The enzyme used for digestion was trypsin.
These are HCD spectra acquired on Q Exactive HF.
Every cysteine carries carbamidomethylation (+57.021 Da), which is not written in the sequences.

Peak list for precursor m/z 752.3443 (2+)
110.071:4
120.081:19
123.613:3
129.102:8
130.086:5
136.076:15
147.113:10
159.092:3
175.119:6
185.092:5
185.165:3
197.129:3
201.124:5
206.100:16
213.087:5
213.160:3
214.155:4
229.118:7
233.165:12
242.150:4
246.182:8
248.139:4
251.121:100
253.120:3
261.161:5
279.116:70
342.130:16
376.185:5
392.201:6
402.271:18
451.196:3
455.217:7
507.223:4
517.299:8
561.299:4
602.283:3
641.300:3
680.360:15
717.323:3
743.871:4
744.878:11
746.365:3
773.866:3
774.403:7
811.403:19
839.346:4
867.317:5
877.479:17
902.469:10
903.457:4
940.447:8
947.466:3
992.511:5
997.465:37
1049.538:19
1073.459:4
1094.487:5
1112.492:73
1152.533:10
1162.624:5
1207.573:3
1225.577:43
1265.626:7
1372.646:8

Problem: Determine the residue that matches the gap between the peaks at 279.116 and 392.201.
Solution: The spacing of 113.085 matches leucine or isoleucine (L/I), whose residue mass is 113.084.

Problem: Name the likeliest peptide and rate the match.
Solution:
- MFIDGEMYDGVVK (prob. 99%)

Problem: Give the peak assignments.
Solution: y1 at 147.113, y2 at 246.182, y4 at 402.271, y5 at 517.299, y6 at 680.360, y7 at 811.403, y8 at 940.447, y9 at 997.465, y10 at 1112.492, y11 at 1225.577, y12 at 1372.646, b2 at 279.116, b3 at 392.201, b4 at 507.223, y1-H2O at 129.102, y1-NH3 at 130.086, y10-H2O at 1094.487, y11-H2O at 1207.573, a2 at 251.121, internal ID-CO at 201.124, internal ID at 229.118, internal FI-CO at 233.165, internal FI at 261.161, internal FID at 376.185, imm F at 120.081, imm Y at 136.076
Apparently also in the isolation window: DPELFQNVSEGLR (2+), giving y1 at 175.119, b2 at 213.087, b3 at 342.130, b4 at 455.217, y5 at 561.299, b5 at 602.283, y8 at 902.469, y9 at 1049.538, y10 at 1162.624